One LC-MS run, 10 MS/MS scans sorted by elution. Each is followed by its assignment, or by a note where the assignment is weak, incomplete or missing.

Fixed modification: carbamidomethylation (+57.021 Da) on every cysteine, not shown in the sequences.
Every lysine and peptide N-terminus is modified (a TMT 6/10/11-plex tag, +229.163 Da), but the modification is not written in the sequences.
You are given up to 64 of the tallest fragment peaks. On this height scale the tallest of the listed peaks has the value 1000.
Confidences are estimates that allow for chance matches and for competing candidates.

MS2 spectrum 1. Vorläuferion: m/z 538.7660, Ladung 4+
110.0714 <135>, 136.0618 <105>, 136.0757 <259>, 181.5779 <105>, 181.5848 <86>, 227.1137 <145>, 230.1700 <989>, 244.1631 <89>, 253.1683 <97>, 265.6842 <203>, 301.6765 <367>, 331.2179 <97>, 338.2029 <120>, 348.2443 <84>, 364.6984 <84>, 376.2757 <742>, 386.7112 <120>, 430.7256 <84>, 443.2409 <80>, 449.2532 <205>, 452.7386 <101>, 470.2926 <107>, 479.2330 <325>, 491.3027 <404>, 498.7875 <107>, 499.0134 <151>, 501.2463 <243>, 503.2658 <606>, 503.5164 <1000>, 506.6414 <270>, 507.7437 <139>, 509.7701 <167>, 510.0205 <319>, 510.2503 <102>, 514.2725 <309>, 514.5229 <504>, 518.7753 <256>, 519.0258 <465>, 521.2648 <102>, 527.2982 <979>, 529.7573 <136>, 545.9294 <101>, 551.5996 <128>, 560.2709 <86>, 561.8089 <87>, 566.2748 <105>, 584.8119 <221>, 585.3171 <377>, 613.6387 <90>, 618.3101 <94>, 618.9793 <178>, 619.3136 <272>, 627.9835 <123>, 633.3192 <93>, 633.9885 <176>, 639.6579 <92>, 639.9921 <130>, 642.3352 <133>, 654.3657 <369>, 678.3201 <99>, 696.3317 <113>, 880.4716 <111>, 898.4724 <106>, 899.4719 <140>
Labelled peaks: 376.28 y1 +K | 491.30 y2 +D | 654.37 y3 +Y | 449.25 y5²⁺ +SR | 498.79 y6²⁺ +V | 527.30 y7²⁺ +G | 584.81 y8²⁺ +N[Deamidated] | 331.22 b1 +T | 244.16 b2²⁺ +R | 301.68 b3²⁺ +D | 880.47 y5-NH3 | 633.32 y9-NH3²⁺ | 470.29 b2-NH3 | 585.32 b3-NH3 | 386.71 b5-H3PO4²⁺ | 501.25 b7-H3PO4²⁺ | 529.76 b8-H3PO4²⁺ | 514.27 precursor-H3PO4⁴⁺ | 136.08 immonium Y | 230.17 cleaved tag | 514.52 precursor-H3PO4⁴⁺ isotope
Likeliest peptide: TRDT[Phospho]SNN[Deamidated]GVSRYDK
Match probability: 0.90
Molecular formula: C80[13C]8H145N24[15N]2O34P
Error: -0.7 ppm
Backbone bonds with an ion: 10 of 13

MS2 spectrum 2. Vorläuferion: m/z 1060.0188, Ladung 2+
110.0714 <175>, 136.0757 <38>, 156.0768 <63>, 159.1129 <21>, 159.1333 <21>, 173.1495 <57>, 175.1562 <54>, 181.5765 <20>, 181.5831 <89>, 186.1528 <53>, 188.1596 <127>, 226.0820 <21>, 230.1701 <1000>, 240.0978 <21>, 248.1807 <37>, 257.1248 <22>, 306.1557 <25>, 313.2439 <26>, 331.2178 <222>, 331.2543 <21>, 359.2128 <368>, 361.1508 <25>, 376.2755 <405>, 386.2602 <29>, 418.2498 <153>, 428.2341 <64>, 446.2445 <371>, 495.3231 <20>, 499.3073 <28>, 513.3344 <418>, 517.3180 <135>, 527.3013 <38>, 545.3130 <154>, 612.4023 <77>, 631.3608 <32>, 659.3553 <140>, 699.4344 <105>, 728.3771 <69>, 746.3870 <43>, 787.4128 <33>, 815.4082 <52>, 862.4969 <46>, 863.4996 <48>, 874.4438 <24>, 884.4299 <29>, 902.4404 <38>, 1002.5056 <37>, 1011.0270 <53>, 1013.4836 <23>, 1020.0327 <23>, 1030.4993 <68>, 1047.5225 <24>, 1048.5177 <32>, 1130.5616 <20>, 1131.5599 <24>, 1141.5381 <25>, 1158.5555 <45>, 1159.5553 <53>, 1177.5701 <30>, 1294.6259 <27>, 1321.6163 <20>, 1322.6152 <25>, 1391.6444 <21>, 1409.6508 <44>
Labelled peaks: 376.28 y1 +K | 513.33 y2 +H | 612.40 y3 +V | 699.43 y4 +S | 862.50 y5 +Y | 359.21 b1 +E | 446.24 b2 +S | 545.31 b3 +V | 659.36 b4 +N | 746.39 b5 +S | 495.32 y2-H2O | 428.23 b2-H2O | 527.30 b3-H2O | 728.38 b5-H2O | 815.41 b6-H3PO4 | 902.44 b7-H3PO4 | 1030.50 b8-H3PO4 | 1158.56 b9-H3PO4 | 1321.62 b10-H3PO4 | 331.22 a1 | 418.25 a2 | 517.32 a3 | 631.36 a4 | 257.12 int(QQ) | 110.07 immonium H | 136.08 immonium Y | 230.17 cleaved tag | 863.50 y5 isotope | 1159.56 b9-H3PO4 isotope | 1322.62 b10-H3PO4 isotope
Likeliest peptide: ESVNSS[Phospho]SQQYSVHK selected as M+1
Match probability: 0.50
Runners-up: ESVNSSS[Phospho]QQYSVHK selected as M+1 (0.45)
The site of the modification is ambiguous.

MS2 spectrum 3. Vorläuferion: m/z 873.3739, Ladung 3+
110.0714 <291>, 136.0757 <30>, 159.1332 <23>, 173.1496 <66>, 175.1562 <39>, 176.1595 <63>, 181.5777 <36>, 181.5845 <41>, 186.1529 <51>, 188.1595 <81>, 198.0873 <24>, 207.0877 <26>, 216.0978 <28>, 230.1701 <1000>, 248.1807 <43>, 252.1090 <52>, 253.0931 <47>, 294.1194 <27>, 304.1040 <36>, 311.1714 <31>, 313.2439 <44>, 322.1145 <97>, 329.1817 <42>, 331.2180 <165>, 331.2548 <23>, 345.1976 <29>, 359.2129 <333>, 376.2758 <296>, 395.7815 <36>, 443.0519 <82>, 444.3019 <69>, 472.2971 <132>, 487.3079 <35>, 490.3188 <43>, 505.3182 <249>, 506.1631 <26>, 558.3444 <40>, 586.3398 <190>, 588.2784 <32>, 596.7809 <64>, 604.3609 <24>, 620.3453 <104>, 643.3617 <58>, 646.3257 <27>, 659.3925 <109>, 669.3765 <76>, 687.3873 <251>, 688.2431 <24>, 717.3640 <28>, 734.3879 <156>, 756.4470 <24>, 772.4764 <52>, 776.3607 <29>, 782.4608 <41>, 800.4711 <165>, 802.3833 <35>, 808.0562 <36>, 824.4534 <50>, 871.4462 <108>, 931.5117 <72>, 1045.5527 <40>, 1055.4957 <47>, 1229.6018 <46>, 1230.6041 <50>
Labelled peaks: 376.28 y1 +K | 505.32 y2 +E | 620.35 y3 +D | 734.39 y4 +N | 871.45 y5 +H | 359.21 b1 +E | 472.30 b2 +I | 586.34 b3 +N | 687.39 b4 +T | 800.47 b5 +I | 931.51 b6 +M | 1045.55 b7 +N | 487.31 y2-H2O | 717.36 y4-NH3 | 1055.50 y7-H3PO4 | 596.78 y8-H3PO4²⁺ | 669.38 b4-H2O | 782.46 b5-H2O | 1229.60 b9-H3PO4 | 331.22 a1 | 444.30 a2 | 558.34 a3 | 659.39 a4 | 772.48 a5 | 198.09 int(NT-H2O) | 216.10 int(NT) | 252.11 int(HN) | 253.09 int(DH) | 311.17 int(INT-H2O) | 329.18 int(INT) | 110.07 immonium H | 230.17 cleaved tag | 1230.60 b9-H3PO4 isotope
Likeliest peptide: EINTIMNS[Phospho]DHS[Phospho]DHNDEK selected as M+1
Match probability: 0.99
Molecular formula: C95[13C]8H165N27[15N]2O44P2S
Backbone bonds with an ion: 12 of 16
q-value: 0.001

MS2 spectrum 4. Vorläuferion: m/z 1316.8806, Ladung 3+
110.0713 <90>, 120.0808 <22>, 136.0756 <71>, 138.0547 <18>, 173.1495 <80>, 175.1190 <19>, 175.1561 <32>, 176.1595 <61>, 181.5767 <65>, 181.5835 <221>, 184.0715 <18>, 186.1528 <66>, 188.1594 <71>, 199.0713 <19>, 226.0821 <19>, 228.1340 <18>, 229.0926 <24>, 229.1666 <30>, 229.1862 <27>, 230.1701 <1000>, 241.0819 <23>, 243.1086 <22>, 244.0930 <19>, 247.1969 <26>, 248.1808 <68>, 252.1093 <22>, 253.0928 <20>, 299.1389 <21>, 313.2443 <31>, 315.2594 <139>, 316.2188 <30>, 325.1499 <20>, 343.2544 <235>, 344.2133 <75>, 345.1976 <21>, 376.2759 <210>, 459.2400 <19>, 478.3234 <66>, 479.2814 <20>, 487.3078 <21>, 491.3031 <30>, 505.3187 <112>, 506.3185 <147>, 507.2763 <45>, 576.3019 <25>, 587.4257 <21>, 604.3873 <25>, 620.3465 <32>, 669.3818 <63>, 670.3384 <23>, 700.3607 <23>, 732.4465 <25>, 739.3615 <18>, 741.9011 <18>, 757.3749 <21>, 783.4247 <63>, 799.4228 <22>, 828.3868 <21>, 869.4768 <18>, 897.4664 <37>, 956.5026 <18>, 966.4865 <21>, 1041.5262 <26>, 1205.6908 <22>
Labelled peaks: 376.28 y1 +K | 505.32 y2 +E | 620.35 y3 +D | 1205.69 y6 +NNK | 741.90 y8²⁺ +YN | 799.42 y9²⁺ +D | 343.25 b1 +L | 506.32 b2 +Y | 669.38 b3 +Y | 783.42 b4 +N | 897.47 b5 +N | 1041.53 b7 +SG | 487.31 y2-H2O | 966.49 b6-H2O | 315.26 a1 | 478.32 a2 | 869.48 a5 | 136.08 immonium Y | 230.17 cleaved tag
Likeliest peptide: LYYNNSGS[Phospho]EEEES[Phospho]NDDDDYNNNKDEK selected as M+1
Match probability: 0.50
Runners-up: LYYNNS[Phospho]GS[Phospho]EEEESNDDDDYNNNKDEK selected as M+1 (0.15); LYYNNS[Phospho]GSEEEES[Phospho]NDDDDYNNNKDEK selected as M+1 (0.15); LYYNNSGS[Phospho]EEEESNDDDDY[Phospho]NNNKDEK selected as M+1 (0.05); another sequence or form (0.15)
The site of the modification is ambiguous.

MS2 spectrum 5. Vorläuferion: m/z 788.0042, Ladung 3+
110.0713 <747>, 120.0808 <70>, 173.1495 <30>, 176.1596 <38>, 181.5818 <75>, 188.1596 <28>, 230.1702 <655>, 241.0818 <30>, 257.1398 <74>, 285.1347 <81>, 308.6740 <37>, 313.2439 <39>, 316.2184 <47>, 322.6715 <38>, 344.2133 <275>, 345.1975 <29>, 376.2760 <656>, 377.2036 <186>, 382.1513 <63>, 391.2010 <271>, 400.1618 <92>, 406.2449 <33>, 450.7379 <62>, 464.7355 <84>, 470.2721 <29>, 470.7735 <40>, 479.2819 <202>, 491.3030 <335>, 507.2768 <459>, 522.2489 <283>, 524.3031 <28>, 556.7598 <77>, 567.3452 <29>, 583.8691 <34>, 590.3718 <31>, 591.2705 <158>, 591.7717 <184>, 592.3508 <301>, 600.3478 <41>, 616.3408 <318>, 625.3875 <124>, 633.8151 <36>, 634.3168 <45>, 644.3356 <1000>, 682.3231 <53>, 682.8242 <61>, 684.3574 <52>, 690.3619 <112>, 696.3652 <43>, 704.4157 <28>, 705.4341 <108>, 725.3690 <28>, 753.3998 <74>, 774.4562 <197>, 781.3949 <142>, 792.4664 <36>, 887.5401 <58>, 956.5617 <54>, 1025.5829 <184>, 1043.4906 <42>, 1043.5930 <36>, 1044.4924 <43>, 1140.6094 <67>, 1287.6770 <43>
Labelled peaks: 376.28 y1 +K | 491.30 y2 +D | 592.35 y3 +T | 705.43 y4 +L | 344.21 b1 +N | 507.28 b2 +Y | 644.34 b3 +H | 322.67 b3²⁺ | 781.39 b4 +H | 391.20 b4²⁺ | 464.74 b5²⁺ +F | 1043.49 b6 +D | 522.25 b6²⁺ | 774.46 y5-H3PO4 | 887.54 y6-H3PO4 | 556.76 b7-H3PO4²⁺ | 316.22 a1 | 479.28 a2 | 616.34 a3 | 753.40 a4 | 257.14 int(HF-CO) | 285.13 int(HF) | 400.16 int(HFD) | 110.07 immonium H | 120.08 immonium F | 230.17 cleaved tag | 1044.49 b6 isotope
Likeliest peptide: NYHHFDS[Phospho]S[Phospho]LS[Phospho]LTDK
Match probability: 0.99
Molecular formula: C89[13C]8H149N22[15N]2O38P3
Error: +0.9 ppm
Backbone bonds with an ion: 10 of 13
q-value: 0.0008

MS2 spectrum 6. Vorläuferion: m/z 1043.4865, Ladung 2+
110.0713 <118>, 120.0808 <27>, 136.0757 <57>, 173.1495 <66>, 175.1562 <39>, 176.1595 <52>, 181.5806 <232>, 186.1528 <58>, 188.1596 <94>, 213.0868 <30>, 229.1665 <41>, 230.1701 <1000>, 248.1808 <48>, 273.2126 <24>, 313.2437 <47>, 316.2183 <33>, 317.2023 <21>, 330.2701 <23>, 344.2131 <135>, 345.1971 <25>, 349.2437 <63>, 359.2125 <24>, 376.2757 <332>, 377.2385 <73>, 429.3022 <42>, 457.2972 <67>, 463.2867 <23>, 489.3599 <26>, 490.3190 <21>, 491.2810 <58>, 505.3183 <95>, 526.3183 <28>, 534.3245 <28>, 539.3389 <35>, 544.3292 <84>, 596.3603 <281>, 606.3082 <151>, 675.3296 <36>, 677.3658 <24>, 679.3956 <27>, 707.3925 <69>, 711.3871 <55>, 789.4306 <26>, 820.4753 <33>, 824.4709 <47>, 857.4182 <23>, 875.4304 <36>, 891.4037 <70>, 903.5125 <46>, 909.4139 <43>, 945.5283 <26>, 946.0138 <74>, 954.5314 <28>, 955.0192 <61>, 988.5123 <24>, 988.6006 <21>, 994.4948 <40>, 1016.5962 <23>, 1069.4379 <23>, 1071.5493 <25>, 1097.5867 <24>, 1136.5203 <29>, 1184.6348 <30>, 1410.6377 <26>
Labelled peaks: 376.28 y1 +K | 377.24 b1 +F | 491.28 b2 +N | 606.31 b3 +D | 909.41 b6 +STD | 1069.44 b7 +C | 1410.64 b10 +LLN[Deamidated] | 675.33 b4-H2O | 891.40 b6-H2O | 349.24 a1 | 463.29 a2 | 994.49 precursor-H3PO4²⁺ | 120.08 immonium F | 136.08 immonium Y | 230.17 cleaved tag
Likeliest peptide: FNDSTDCLLN[Deamidated]GY[Phospho]K
Match probability: 0.40
Runners-up: FNDS[Phospho]TDCLLNGYK selected as M+1 (0.10); FNDST[Phospho]DCLLNGYK selected as M+1 (0.05); another sequence or form (0.45)

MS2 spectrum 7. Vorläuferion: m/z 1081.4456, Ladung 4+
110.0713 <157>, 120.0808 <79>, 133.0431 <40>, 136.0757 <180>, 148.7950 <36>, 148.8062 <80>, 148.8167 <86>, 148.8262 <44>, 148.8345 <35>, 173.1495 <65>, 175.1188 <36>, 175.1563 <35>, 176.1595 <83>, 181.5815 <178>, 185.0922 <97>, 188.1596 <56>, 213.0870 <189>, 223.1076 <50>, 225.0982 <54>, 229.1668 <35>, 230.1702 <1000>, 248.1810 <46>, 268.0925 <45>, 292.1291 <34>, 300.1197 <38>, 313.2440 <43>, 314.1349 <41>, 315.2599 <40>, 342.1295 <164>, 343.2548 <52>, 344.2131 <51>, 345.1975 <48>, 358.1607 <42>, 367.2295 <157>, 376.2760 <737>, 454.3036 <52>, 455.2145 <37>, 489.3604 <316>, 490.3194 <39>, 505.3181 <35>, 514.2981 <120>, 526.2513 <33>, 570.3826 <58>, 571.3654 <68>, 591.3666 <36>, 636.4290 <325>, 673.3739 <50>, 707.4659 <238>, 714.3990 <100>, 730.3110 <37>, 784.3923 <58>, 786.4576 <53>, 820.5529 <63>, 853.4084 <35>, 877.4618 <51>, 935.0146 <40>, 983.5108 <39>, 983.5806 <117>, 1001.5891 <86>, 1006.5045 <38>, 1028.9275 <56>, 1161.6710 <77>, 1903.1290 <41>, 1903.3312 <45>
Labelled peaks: 376.28 y1 +K | 489.36 y2 +L | 636.43 y3 +F | 707.47 y4 +A | 820.55 y5 +L | 1161.67 y8 +PDE | 367.23 b1 +H | 514.30 b2 +F | 784.39 b5-H3PO4 | 342.13 int(PDE) | 358.16 int(DEL) | 455.21 int(PDEL) | 526.25 int(PDELA) | 110.07 immonium H | 120.08 immonium F | 133.04 immonium C(cam) | 136.08 immonium Y | 230.17 cleaved tag
Likeliest peptide: HFSS[Phospho]NSS[Phospho]EDSETFSHSDVSYQCSS[Phospho]PDELAFLK
Match probability: 0.10
Runners-up: HFSS[Phospho]NS[Phospho]SEDSETFSHSDVSYQCSS[Phospho]PDELAFLK (0.10); HFSSNS[Phospho]S[Phospho]EDSETFSHSDVSYQCSS[Phospho]PDELAFLK (0.05); another sequence or form (0.75)
The site of the modification is ambiguous.

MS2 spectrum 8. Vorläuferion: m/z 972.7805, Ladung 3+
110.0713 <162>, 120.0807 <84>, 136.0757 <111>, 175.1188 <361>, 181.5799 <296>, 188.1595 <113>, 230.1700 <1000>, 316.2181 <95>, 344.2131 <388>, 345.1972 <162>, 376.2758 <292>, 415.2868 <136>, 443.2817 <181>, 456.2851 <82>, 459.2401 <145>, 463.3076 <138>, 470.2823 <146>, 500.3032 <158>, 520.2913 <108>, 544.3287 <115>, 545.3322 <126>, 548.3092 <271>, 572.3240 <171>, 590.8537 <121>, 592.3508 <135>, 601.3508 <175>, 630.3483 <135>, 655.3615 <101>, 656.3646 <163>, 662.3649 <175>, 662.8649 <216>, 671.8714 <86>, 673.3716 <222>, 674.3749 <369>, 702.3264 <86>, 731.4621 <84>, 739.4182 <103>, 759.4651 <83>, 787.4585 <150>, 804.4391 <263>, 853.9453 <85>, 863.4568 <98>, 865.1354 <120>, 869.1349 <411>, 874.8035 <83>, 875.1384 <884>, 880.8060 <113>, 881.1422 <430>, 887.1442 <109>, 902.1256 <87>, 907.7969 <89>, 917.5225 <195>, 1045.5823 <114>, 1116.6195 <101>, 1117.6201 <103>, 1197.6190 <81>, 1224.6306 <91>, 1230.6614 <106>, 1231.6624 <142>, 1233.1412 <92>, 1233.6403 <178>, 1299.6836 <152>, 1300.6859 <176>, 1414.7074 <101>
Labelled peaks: 175.12 y1 +R | 520.29 y4 +TML | 804.44 y7 +GNI | 917.52 y8 +L | 1045.58 y9 +Q | 1116.62 y10 +A | 1230.66 y11 +N | 344.21 b1 +N | 443.28 b2 +V | 500.30 b3 +G | 601.35 b4 +T | 1299.68 y12-H3PO4 | 1414.71 y13-H3PO4 | 470.28 b7-H3PO4²⁺ | 316.22 a1 | 415.29 a2 | 230.17 cleaved tag | 1117.62 y10 isotope | 1231.66 y11 isotope | 1300.69 y12-H3PO4 isotope
Likeliest peptide: NVGTLS[Phospho]RS[Phospho]SIDS[Phospho]NAQLGNITMLR
Match probability: 0.50
Runners-up: NVGTLS[Phospho]RSS[Phospho]IDS[Phospho]NAQLGNITMLR (0.40)
The site of the modification is ambiguous.

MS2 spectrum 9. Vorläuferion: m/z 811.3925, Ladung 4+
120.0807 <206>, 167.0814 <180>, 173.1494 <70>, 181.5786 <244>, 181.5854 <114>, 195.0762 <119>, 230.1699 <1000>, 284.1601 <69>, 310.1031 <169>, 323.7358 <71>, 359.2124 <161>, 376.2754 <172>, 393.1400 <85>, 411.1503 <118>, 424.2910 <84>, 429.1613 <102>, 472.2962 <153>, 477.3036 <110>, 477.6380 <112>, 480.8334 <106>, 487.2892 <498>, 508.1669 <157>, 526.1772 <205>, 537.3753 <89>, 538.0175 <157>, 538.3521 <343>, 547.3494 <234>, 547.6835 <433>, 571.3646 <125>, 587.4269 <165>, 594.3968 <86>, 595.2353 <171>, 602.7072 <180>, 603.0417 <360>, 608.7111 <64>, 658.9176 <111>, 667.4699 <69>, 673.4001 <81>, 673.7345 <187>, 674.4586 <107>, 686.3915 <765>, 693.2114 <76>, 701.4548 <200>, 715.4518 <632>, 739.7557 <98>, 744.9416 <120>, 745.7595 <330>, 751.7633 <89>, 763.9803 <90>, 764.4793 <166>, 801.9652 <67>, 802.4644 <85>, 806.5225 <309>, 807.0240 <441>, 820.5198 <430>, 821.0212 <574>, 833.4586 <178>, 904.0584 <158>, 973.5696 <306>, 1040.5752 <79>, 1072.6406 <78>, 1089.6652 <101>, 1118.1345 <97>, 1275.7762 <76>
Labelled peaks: 376.28 y1 +K | 424.29 y3²⁺ +NK | 480.83 y4²⁺ +L | 537.38 y5²⁺ +L | 594.40 y6²⁺ +N | 658.92 y7²⁺ +E | 744.94 y9²⁺ +GD | 801.97 y10²⁺ +N | 359.21 b1 +E | 472.30 b2 +L | 571.36 b3 +V | 686.39 b4 +D | 833.46 b5 +F | 120.08 immonium F | 230.17 cleaved tag | 802.46 y10²⁺ isotope
Likeliest peptide: ELVDFLS[Phospho]EDS[Phospho]DNGDENLLNKK selected as M+1
Match probability: 0.85
Runners-up: ELVDFLS[Phospho]EDS[Phospho]DN[Deamidated]GDENLLNKK (0.15)
A deamidated peptide is hard to tell from a heavier isotope of the unmodified one.
Molecular formula: C125[13C]12H222N29[15N]3O53P2
Backbone bonds with an ion: 13 of 20
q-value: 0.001

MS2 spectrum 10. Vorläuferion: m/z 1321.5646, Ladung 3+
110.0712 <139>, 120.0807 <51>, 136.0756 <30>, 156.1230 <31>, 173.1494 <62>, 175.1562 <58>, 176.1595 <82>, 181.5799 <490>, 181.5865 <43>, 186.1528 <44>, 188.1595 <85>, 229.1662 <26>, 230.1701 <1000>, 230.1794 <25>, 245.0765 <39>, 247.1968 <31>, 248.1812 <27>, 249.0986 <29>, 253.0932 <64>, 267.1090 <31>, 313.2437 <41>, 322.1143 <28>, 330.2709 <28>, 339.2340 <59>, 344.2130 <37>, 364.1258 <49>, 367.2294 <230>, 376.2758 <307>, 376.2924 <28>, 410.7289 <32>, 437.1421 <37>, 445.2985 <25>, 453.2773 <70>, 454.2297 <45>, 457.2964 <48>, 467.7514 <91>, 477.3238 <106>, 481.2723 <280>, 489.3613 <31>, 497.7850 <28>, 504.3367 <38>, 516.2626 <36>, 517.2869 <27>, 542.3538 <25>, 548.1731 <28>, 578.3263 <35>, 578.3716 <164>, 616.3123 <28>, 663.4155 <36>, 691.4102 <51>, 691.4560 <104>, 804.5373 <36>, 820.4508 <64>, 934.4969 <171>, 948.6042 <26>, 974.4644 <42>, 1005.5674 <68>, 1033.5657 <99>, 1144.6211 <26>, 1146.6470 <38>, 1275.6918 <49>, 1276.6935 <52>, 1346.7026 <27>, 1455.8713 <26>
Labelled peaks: 376.28 y1 +K | 477.32 y2 +T | 578.37 y3 +T | 691.46 y4 +I | 804.54 y5 +I | 367.23 b1 +H | 481.27 b2 +N | 578.33 b3 +P | 691.41 b4 +L | 820.45 b5 +E | 410.73 b5²⁺ | 934.50 b6 +N | 467.75 b6²⁺ | 1033.57 b7 +V | 517.29 b7²⁺ | 1146.65 b8 +I | 1275.69 b9 +E | 1346.70 y10-H3PO4 | 339.23 a1 | 453.28 a2 | 663.42 a4 | 1005.57 a7 | 245.08 int(DE) | 249.10 int(EH-H2O) | 253.09 int(HD) | 267.11 int(EH) | 454.23 int(NPLE) | 110.07 immonium H | 120.08 immonium F | 230.17 cleaved tag | 1276.69 b9 isotope
Likeliest peptide: HNPLENVIEHDS[Phospho]DS[Phospho]T[Phospho]TFLS[Phospho]NDDEIITTK
Match probability: 0.30
Runners-up: HNPLENVIEHDS[Phospho]DS[Phospho]TT[Phospho]FLS[Phospho]NDDEIITTK (0.30); HNPLENVIEHDS[Phospho]DST[Phospho]T[Phospho]FLS[Phospho]NDDEIITTK (0.15); HNPLENVIEHDSDS[Phospho]T[Phospho]T[Phospho]FLS[Phospho]NDDEIITTK (0.15)
The site of the modification is ambiguous.

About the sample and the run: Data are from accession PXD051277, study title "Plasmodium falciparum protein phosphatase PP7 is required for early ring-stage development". The sample was prepared from Plasmodium falciparum 3D7. The sample: strain: 3D7 DiCre PP7-HA:loxP; material: schizonts (saponin-lysed parasite pellet); medium: RPMI 1640 with Albumax II in human erythrocytes; extract: SMOAC phosphopeptide enrichment, basic reversed-phase fractionation; tmt channels: vehicle (DMSO) vs rapamycin-induced PP7 disruption, 5 each; fraction: fraction 4. Peptides were produced with trypsin as the protease. Spectra were recorded on Orbitrap Eclipse using HCD fragmentation.